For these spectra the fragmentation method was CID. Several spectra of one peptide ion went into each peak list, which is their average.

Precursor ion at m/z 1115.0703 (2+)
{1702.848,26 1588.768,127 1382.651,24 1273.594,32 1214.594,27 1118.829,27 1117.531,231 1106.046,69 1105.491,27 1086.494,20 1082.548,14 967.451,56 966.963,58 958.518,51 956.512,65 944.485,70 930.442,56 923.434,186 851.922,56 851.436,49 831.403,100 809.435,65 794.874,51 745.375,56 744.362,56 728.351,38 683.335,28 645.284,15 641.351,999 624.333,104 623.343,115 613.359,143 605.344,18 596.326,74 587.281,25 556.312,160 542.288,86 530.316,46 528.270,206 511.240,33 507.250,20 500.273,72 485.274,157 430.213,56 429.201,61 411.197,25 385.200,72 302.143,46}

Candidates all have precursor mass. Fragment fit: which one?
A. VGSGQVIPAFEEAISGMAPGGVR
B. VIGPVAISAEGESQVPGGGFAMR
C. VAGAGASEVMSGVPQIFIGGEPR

A

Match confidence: very strong
Fragment assignments:
  411.197 b(5)-H2O
  429.201 b(5)
  485.274 y(5)
  500.273 a(6)
  511.240 b(6)-NH3
  528.270 b(6)
  556.312 y(6)
  613.359 a(7)
  623.343 b(7)-H2O
  624.333 b(7)-NH3
  641.351 b(7)
  645.284 internal-PAFEEA
  744.362 y(8)
  794.874 y(16)^2
  809.435 b(9)
  831.403 y(9)
  851.436 y(17)^2
  944.485 y(10)
  956.512 b(10)
  1106.046 precursor-H2O^2
  1214.594 b(12)
  1273.594 y(13)
  1588.768 y(16)